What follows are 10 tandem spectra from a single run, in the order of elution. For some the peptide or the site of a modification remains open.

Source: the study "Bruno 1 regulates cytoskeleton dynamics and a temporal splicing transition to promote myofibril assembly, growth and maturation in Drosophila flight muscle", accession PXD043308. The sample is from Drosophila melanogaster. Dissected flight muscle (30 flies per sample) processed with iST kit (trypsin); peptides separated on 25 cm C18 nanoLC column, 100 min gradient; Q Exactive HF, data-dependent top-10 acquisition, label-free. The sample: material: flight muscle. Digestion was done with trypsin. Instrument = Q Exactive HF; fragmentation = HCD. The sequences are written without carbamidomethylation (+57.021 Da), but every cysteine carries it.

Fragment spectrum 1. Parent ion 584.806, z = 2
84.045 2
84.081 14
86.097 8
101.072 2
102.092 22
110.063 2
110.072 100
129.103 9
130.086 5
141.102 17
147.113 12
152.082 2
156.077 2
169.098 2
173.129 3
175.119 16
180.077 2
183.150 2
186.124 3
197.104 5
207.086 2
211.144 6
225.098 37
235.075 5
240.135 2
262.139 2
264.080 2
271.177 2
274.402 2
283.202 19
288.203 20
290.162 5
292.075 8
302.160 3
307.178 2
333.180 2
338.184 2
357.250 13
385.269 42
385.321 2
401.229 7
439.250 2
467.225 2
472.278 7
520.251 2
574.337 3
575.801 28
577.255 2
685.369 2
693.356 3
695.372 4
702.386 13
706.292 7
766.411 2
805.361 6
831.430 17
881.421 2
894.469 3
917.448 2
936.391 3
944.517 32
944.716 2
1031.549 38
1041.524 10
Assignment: HSLEQQSALR [99%]
Modifications: none | Bonds covered: 7 of 9
Matched peaks: 84.045 [immonium E-H2O]; 86.097 [immonium L/I]; 101.072 [immonium Q]; 110.072 [immonium H]; 175.119 [y1]; 197.104 [a2]; 207.086 [b2-H2O]; 225.098 [b2]; 271.177 [y2-NH3]; 288.203 [y2]; 338.184 [b3]; 467.225 [b4]; 574.337 [y5]; 575.801 [parent-H2O²⁺]; 685.369 [y6-NH3]; 702.386 [y6]; 831.430 [y7]; 881.421 [b8]; 944.517 [y8]; 1031.549 [y9]

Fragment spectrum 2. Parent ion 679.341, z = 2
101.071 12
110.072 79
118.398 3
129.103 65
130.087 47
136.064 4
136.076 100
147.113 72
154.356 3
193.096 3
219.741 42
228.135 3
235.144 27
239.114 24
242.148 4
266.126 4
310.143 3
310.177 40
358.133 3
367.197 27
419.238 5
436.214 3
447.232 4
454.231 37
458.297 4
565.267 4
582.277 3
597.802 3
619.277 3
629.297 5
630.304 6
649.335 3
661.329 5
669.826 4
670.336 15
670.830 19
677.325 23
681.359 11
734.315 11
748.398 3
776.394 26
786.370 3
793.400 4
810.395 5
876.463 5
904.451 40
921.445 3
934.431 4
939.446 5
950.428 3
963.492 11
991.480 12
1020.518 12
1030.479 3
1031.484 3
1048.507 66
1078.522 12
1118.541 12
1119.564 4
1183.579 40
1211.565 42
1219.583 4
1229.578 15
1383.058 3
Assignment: YVREEVQSGYK [99%]
Modifications: none | Bonds covered: 9 of 10
Matched peaks: 101.071 [immonium Q]; 129.103 [y1-H2O]; 130.087 [y1-NH3]; 136.076 [immonium Y]; 147.113 [y1]; 228.135 [internal VQ]; 235.144 [a2]; 310.177 [y2]; 367.197 [y3]; 419.238 [b3]; 436.214 [y4-H2O]; 454.231 [y4]; 565.267 [y5-NH3]; 582.277 [y5]; 597.802 [y10²⁺]; 670.336 [parent-H2O²⁺]; 670.830 [parent-NH3²⁺]; 677.325 [b5]; 681.359 [y6]; 748.398 [a6]; 776.394 [b6]; 810.395 [y7]; 876.463 [a7]; 904.451 [b7]; 921.445 [y8-H2O]; 939.446 [y8]; 963.492 [a8]; 991.480 [b8]; 1030.479 [b9-H2O]; 1031.484 [b9-NH3]; 1048.507 [b9]; 1078.522 [y9-NH3]; 1183.579 [a10]; 1211.565 [b10]

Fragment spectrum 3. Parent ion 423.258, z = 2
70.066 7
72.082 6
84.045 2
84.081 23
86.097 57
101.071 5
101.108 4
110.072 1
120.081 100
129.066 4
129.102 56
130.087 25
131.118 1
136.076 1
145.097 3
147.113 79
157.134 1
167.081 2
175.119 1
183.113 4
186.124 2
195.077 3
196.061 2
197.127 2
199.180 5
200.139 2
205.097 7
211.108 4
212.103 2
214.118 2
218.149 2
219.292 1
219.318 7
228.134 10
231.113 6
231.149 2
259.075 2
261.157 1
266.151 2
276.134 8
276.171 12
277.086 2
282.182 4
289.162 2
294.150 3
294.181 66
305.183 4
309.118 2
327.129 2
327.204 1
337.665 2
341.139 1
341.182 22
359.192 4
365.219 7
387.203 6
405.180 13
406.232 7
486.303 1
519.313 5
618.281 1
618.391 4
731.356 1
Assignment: LNVLTSAK [99%]
Modifications: none | Bonds covered: 6 of 7
Matched peaks: 72.082 [immonium V]; 84.081 [immonium K-NH3]; 86.097 [immonium L/I]; 101.108 [immonium K]; 129.102 [y1-H2O]; 130.087 [y1-NH3]; 147.113 [y1]; 200.139 [a2]; 211.108 [b2-NH3]; 218.149 [y2]; 228.134 [b2]; 305.183 [y3]; 327.204 [b3]; 406.232 [y4]; 519.313 [y5]; 618.391 [y6]

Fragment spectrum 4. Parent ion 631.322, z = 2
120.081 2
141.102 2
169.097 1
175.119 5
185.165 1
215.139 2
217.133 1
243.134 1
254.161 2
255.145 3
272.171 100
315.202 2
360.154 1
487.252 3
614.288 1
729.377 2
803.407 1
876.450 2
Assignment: GETVTLLDNSGR [60%]
Matched peaks: 175.119 [y1]

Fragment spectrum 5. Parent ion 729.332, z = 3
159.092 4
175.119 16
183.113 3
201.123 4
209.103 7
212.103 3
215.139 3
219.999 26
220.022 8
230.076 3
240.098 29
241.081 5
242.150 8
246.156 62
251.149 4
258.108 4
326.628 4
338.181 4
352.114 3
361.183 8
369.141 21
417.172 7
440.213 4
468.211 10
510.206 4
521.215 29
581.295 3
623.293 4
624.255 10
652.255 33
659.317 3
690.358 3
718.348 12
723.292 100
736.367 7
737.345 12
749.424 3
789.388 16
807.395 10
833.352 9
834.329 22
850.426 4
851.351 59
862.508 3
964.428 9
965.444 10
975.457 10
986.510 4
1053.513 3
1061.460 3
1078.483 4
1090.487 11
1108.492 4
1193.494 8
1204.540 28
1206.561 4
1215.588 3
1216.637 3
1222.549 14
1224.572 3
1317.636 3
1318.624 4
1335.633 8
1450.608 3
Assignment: EQEVLHAWDNLQAMCDAR [99%]
Modifications: only the fixed ones | Bonds covered: 13 of 17
Matched peaks: 159.092 [immonium W]; 175.119 [y1]; 209.103 [internal HA]; 230.076 [internal DN]; 240.098 [b2-H2O]; 241.081 [b2-NH3]; 242.150 [internal LQ]; 246.156 [y2]; 251.149 [internal LH]; 258.108 [b2]; 326.628 [y5²⁺]; 361.183 [y3]; 369.141 [b3-H2O]; 417.172 [y7-H2O²⁺]; 468.211 [b4-H2O]; 510.206 [internal HAWD]; 521.215 [y4]; 581.295 [b5-H2O]; 652.255 [y5]; 659.317 [b11-H2O²⁺]; 718.348 [b6-H2O]; 723.292 [y6]; 736.367 [b6]; 789.388 [b7-H2O]; 807.395 [b7]; 834.329 [y7-NH3]; 851.351 [y7]; 964.428 [y8]; 975.457 [b8-H2O]; 1061.460 [y9-NH3]; 1078.483 [y9]; 1090.487 [b9-H2O]; 1108.492 [b9]; 1193.494 [y10]; 1204.540 [b10-H2O]; 1222.549 [b10]; 1317.636 [b11-H2O]; 1318.624 [b11-NH3]; 1335.633 [b11]; 1450.608 [y12]

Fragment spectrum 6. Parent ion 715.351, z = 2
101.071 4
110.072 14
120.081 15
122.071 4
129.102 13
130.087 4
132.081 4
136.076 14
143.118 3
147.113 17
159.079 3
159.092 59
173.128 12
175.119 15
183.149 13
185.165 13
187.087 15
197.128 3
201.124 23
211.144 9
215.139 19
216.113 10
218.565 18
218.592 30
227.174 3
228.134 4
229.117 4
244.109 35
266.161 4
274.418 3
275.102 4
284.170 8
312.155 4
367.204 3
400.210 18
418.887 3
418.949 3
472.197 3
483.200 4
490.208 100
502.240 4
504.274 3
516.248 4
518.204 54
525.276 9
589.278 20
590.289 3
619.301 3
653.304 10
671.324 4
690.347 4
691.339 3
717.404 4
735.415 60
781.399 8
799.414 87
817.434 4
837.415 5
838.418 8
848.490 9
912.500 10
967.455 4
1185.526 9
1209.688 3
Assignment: (-17.03)-QYGWLPISAM(+15.99)HK [99%]
Modifications: cyclisation to pyroglutamate on the N-terminus and oxidation on M10 | Bonds covered: 7 of 11
Matched peaks: 101.071 [immonium Q]; 110.072 [immonium H]; 129.102 [y1-H2O]; 130.087 [y1-NH3]; 136.076 [immonium Y]; 147.113 [y1]; 159.092 [immonium W]; 266.161 [y2-H2O]; 275.102 [b2]; 284.170 [y2]; 400.210 [y7²⁺]; 490.208 [a4]; 502.240 [y4]; 516.248 [internal PISAM(+15.99)]; 518.204 [b4]; 525.276 [y5-CH4SO]; 589.278 [y5]; 653.304 [internal PISAM(+15.99)H]; 735.415 [y7-CH4SO]; 781.399 [y7-H2O]; 799.414 [y7]; 912.500 [y8]

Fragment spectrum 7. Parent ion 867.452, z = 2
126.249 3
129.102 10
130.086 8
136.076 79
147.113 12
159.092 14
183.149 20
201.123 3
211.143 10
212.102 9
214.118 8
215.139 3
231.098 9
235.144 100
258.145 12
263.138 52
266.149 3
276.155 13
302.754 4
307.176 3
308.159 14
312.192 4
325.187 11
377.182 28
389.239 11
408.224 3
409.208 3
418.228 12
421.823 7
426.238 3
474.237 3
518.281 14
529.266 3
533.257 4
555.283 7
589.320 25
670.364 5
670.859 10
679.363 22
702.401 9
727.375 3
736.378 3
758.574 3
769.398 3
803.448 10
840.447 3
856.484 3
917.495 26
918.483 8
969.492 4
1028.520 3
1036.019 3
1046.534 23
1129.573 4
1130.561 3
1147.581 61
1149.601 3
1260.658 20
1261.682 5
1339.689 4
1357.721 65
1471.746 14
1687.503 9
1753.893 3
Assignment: YVNPLTENTLAEIEK [99%]
Modifications: none | Bonds covered: 13 of 14
Matched peaks: 129.102 [y1-H2O]; 130.086 [y1-NH3]; 136.076 [immonium Y]; 147.113 [y1]; 183.149 [internal PL-CO]; 211.143 [internal PL]; 212.102 [internal NP]; 214.118 [internal VN]; 215.139 [internal LT]; 231.098 [internal TE]; 235.144 [a2]; 258.145 [y2-H2O]; 263.138 [b2]; 276.155 [y2]; 312.192 [internal PLT]; 325.187 [internal NPL]; 377.182 [b3]; 389.239 [y3]; 474.237 [b4]; 518.281 [y4]; 589.320 [y5]; 670.364 [b6-H2O]; 670.859 [y12-NH3²⁺]; 679.363 [y12²⁺]; 702.401 [y6]; 727.375 [y13-H2O²⁺]; 736.378 [y13²⁺]; 803.448 [y7]; 917.495 [y8]; 1028.520 [y9-H2O]; 1046.534 [y9]; 1129.573 [y10-H2O]; 1130.561 [y10-NH3]; 1147.581 [y10]; 1260.658 [y11]; 1357.721 [y12]; 1471.746 [y13]

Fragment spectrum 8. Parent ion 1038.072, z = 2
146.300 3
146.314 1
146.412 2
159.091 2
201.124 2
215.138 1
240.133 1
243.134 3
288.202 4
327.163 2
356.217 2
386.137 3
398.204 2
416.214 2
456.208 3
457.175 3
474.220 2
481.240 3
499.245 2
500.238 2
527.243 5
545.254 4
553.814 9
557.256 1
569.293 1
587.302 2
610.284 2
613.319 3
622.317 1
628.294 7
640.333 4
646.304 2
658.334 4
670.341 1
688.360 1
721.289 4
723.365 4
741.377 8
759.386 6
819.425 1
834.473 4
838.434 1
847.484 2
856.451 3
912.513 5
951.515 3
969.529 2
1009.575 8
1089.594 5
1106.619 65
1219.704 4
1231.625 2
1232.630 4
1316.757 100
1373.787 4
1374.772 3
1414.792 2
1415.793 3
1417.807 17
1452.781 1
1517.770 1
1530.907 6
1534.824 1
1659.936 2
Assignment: ASGSLELTPLPPPPTSLEIR [90%]
Modifications: none | Bonds covered: 9 of 19
Matched peaks: 201.124 [internal SL]; 215.138 [internal LT]; 243.134 [internal LE]; 288.202 [y2]; 356.217 [internal LEL]; 398.204 [b5-H2O]; 416.214 [b5]; 527.243 [b6-H2O]; 545.254 [b6]; 553.814 [y10²⁺]; 640.333 [b7-H2O]; 658.334 [b7]; 741.377 [b8-H2O]; 759.386 [b8]; 838.434 [b9-H2O]; 856.451 [b9]; 912.513 [y8]; 951.515 [b10-H2O]; 969.529 [b10]; 1009.575 [y9]; 1089.594 [y10-NH3]; 1106.619 [y10]; 1219.704 [y11]; 1316.757 [y12]; 1417.807 [y13]; 1530.907 [y14]; 1659.936 [y15]

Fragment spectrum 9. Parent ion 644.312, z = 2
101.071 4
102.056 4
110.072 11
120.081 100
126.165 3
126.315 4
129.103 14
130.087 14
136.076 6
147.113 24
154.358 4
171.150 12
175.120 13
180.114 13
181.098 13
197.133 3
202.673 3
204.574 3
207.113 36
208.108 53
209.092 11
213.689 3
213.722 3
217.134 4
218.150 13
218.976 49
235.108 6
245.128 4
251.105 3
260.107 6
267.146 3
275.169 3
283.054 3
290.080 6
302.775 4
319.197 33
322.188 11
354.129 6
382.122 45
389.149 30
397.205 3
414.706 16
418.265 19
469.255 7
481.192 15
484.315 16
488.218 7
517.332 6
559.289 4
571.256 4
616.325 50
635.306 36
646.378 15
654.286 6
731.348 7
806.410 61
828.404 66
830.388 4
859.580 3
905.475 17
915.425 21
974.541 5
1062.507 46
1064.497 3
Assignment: QPFSPDFFFR [99%]
Modifications: none | Bonds covered: 7 of 9
Matched peaks: 101.071 [a1]; 120.081 [immonium F]; 175.120 [y1]; 207.113 [internal FS-CO]; 208.108 [b2-H2O]; 209.092 [b2-NH3]; 217.134 [internal PF-CO]; 235.108 [internal FS]; 245.128 [internal PF]; 322.188 [y2]; 414.706 [y6²⁺]; 469.255 [y3]; 616.325 [y4]; 635.306 [parent-H2O²⁺]; 654.286 [b6-H2O]; 731.348 [y5]; 828.404 [y6]; 1062.507 [y8]

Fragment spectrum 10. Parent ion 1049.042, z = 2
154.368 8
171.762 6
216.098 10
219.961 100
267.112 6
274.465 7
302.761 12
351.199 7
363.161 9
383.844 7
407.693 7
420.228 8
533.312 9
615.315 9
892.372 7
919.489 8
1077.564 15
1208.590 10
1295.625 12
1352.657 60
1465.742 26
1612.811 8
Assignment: GLVNTFIGSMSASAEVLAMAK [90%]
Modifications: none | Bonds covered: 8 of 20
Matched peaks: 216.098 [internal NT]; 420.228 [y4]; 533.312 [y5]; 615.315 [b6-NH3]; 919.489 [y9]; 1077.564 [y11]; 1295.625 [y13]; 1352.657 [y14]; 1465.742 [y15]; 1612.811 [y16]